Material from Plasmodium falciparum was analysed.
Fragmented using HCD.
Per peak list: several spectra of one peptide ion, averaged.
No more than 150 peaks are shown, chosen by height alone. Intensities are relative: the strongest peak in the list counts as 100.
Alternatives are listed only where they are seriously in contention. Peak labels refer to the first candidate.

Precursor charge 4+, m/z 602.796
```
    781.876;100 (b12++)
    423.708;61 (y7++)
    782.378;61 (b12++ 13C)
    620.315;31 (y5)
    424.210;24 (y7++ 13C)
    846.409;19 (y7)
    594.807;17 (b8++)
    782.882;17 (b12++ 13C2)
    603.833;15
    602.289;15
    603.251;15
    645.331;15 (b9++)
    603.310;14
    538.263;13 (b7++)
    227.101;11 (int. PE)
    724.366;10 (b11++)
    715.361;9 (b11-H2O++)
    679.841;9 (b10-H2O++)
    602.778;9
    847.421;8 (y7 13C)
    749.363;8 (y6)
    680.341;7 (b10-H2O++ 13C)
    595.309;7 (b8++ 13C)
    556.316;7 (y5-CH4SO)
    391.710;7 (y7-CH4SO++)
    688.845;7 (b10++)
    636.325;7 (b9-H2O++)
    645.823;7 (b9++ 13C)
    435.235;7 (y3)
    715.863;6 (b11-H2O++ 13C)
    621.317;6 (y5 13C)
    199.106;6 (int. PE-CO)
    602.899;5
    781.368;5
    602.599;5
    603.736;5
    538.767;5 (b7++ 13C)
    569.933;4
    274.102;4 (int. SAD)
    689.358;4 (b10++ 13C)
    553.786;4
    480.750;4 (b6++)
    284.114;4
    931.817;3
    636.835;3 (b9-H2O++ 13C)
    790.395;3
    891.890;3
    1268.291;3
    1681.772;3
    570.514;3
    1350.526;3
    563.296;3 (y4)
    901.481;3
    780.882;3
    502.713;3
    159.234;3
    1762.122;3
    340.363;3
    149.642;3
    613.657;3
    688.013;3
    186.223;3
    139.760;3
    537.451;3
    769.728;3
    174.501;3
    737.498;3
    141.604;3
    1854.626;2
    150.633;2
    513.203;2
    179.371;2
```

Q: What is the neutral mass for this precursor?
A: 2407.155 Da, found by subtracting 1.00728 from the m/z and multiplying the difference by 4.

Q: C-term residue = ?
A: R, that is, arginine.

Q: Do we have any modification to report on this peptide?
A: Yes (an iTRAQ 4-plex tag on the N-terminus, an iTRAQ 4-plex tag on K5 and oxidation on M18).

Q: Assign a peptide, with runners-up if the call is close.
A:
1. (itraq4)-NADNK(itraq4)EDLTSADPEGQIM(ox)R (99%)

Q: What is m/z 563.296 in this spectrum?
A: The signal at m/z 563.296 corresponds to y4, namely the last 4 residues (QIMR), charge 1+.